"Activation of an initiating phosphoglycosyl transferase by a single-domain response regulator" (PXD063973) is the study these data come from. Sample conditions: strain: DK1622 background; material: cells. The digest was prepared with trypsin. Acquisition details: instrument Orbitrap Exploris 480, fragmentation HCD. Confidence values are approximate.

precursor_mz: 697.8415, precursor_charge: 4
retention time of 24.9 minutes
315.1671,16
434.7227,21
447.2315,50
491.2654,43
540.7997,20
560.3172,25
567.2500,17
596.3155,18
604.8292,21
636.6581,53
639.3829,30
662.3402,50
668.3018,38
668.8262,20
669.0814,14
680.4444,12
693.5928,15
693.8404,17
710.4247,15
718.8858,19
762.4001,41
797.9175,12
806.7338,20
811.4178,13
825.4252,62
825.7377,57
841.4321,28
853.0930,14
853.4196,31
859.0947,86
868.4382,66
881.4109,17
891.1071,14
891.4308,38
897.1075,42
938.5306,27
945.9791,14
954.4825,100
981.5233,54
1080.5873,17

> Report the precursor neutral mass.
That works out to 2787.337 Da: (m/z − 1.00728) × 4.

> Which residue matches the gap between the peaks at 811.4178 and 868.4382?
The observed gap, 57.0204, agrees with the residue mass of glycine (G), 57.0215.

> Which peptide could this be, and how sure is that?
1. VNTGSGDHLPESASLDQVLGNHIGGGTR | 90%

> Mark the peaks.
mz,ion
315.1671,b3
434.7227,y9(2+)
447.2315,y5
491.2654,y10(2+)
540.7997,y11(2+)
560.3172,y6
596.3155,y12-17(2+)
604.8292,y12(2+)
636.6581,y19(3+)
662.3402,y13(2+)
693.5928,prec-17(4+)
693.8404,prec-17(4+) M+1
718.8858,y14(2+)
762.4001,y15(2+)
797.9175,y16(2+)
811.4178,y8
841.4321,y17(2+)
853.4196,a9
859.0947,y26(3+)
868.4382,y9
881.4109,b9
897.1075,y27(3+)
954.4825,y19(2+)
981.5233,y10
1080.5873,y11

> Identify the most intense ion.
The ion y19(2+) gives the peak at m/z 954.4825; it corresponds to the last 19 residues (PESASLDQVLGNHIGGGTR), charge 2+.

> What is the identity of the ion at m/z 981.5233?
That peak, m/z 981.5233, is y10: the last 10 residues (LGNHIGGGTR), charge 1+.

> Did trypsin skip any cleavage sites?
No, none.

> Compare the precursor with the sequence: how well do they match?
Theoretical m/z 697.8457; mass error -6.0 ppm.